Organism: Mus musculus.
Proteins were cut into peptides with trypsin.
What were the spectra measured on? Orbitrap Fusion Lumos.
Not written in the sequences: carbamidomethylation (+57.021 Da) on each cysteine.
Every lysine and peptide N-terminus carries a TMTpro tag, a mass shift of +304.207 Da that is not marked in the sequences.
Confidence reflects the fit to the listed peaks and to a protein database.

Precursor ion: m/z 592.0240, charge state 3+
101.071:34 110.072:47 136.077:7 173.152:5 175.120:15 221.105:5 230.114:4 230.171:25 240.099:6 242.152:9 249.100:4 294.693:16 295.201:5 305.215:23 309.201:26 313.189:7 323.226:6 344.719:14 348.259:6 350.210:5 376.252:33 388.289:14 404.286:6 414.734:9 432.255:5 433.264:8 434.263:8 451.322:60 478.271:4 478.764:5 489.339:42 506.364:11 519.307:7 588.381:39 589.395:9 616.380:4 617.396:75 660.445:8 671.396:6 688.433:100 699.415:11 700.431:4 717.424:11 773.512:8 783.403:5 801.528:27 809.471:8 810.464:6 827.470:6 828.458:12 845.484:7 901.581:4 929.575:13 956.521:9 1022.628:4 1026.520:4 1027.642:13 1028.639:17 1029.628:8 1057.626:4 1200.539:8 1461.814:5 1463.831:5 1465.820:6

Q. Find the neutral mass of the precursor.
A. 1773.050 Da, found by subtracting 1.00728 from the m/z and multiplying the difference by 3.

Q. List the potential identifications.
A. ALQALQQEHK
Chance of being right: 0.99

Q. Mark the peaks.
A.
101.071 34 Imm-Q
110.072 47 Imm-H
136.077 7 none
173.152 5 none
175.120 15 none
221.105 5 none
230.114 4 none
230.171 25 none
240.099 6 none
242.152 9 int(LQ)
249.100 4 none
294.693 16 y(2)++
295.201 5 none
305.215 23 intact tag
309.201 26 none
313.189 7 int(LQA)
323.226 6 none
344.719 14 none
348.259 6 a(1)
350.210 5 y(3)-H2O++
376.252 33 b(1)
388.289 14 none
404.286 6 none
414.734 9 y(4)-NH3++
432.255 5 none
433.264 8 none
434.263 8 none
451.322 60 y(1)
478.271 4 y(5)-H2O++
478.764 5 y(5)-NH3++
489.339 42 b(2)
506.364 11 none
519.307 7 none
588.381 39 y(2)
589.395 9 a(3)
616.380 4 none
617.396 75 b(3)
660.445 8 none
671.396 6 none
688.433 100 b(4)
699.415 11 y(3)-H2O
700.431 4 none
717.424 11 y(3)
773.512 8 none
783.403 5 none
801.528 27 b(5)
809.471 8 none
810.464 6 none
827.470 6 y(4)-H2O
828.458 12 y(4)-NH3
845.484 7 y(4)
901.581 4 a(6)
929.575 13 b(6)
956.521 9 y(5)-NH3
1022.628 4 none
1026.520 4 none
1027.642 13 none
1028.639 17 none
1029.628 8 none
1057.626 4 b(7)
1200.539 8 none
1461.814 5 none
1463.831 5 none
1465.820 6 none

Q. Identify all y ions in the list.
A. y1, y2, y3 and y4.